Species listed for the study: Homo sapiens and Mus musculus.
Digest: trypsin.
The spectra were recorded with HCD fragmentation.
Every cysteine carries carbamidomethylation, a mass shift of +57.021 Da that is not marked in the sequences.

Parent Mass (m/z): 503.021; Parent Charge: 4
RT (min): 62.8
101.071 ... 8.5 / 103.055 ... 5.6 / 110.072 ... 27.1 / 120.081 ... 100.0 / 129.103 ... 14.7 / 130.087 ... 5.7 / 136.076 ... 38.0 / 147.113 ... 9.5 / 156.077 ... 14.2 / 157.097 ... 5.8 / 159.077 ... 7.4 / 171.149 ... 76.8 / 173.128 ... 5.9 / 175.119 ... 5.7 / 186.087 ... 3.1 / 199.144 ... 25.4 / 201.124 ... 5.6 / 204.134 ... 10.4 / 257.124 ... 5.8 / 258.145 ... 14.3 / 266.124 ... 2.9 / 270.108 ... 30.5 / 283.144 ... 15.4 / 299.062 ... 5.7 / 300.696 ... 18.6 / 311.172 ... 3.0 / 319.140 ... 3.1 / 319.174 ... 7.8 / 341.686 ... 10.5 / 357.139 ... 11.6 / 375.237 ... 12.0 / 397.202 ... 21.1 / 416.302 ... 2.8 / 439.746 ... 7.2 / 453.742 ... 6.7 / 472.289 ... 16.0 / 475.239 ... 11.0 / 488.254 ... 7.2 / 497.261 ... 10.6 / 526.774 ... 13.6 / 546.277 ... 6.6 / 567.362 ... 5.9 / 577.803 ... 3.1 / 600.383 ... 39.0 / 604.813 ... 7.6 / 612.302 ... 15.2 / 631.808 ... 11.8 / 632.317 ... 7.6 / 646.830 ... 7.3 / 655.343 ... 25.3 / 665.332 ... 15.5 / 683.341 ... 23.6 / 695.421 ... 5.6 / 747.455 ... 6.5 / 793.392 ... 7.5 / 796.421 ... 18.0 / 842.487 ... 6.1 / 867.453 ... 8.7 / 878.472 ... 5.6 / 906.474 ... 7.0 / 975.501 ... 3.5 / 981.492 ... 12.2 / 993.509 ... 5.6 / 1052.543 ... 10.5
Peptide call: IEREHQISPGDFPSLRK, almost certain
Share of listed intensity explained: 43%
Bond coverage: 8 of 16
Organism: Homo sapiens
Peaks accounted for:
- 120.08: imm(F)
- 600.38: y5
- 270.11: internal PGD
- 110.07: imm(H)
- 397.20: b6++
- 300.70: y5++
- 665.33: b5
- 129.10: y1-H2O
- 631.81: b11++
- 357.14: internal SPGD
- 497.26: b8++
- 147.11: y1
- 101.07: imm(Q)
- 793.39: b6
- 488.25: b8-H2O++
- 906.47: b7
- 453.74: b7++
- 747.46: y6
- 130.09: y1-NH3
- 993.51: b8
- 975.50: b8-H2O
- 416.30: y3
Likely interfering peptide: VVTGVANALAHRYH, 3+, precursor 503.28. Ions: y1 156.08, b2 199.14, y2 319.14, y3 475.24, y4 612.30, y5 683.34, y6 796.42, y7 867.45, y9 1052.54